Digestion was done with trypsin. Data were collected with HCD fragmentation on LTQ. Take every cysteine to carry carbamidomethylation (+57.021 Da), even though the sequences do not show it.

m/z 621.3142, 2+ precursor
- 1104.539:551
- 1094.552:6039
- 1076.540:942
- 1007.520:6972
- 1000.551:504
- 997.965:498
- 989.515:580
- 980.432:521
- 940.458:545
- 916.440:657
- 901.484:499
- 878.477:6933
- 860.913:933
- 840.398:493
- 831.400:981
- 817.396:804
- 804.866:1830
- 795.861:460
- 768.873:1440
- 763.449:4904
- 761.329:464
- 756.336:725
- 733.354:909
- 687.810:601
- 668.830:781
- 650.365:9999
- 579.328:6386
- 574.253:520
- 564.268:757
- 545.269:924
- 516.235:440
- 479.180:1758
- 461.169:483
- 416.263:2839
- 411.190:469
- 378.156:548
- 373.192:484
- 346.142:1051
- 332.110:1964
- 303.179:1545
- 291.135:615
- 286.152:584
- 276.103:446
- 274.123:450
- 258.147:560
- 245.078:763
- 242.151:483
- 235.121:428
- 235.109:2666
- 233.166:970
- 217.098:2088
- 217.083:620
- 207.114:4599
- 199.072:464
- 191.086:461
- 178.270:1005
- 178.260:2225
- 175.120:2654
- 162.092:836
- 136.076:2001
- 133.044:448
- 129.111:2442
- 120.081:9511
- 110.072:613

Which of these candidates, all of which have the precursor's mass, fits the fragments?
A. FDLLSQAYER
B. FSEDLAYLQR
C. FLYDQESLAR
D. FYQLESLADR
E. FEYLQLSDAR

B: FSEDLAYLQR.

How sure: 99%
Fragment annotation:
Imm-F	120.08
Imm-Y	136.08
y1	175.12
internal SE-H2O	199.07
a2	207.11
internal SE	217.08
b2-H2O	217.10
b2	235.11
internal LQ	242.15
internal ED	245.08
y2-NH3	286.15
y2	303.18
internal SED	332.11
b3-H2O	346.14
y3	416.26
b4-H2O	461.17
b4	479.18
b5-H2O	574.25
y4	579.33
y5	650.37
y6	763.45
y7	878.48
y8-H2O	989.52
y8	1007.52
y9-H2O	1076.54
y9	1094.55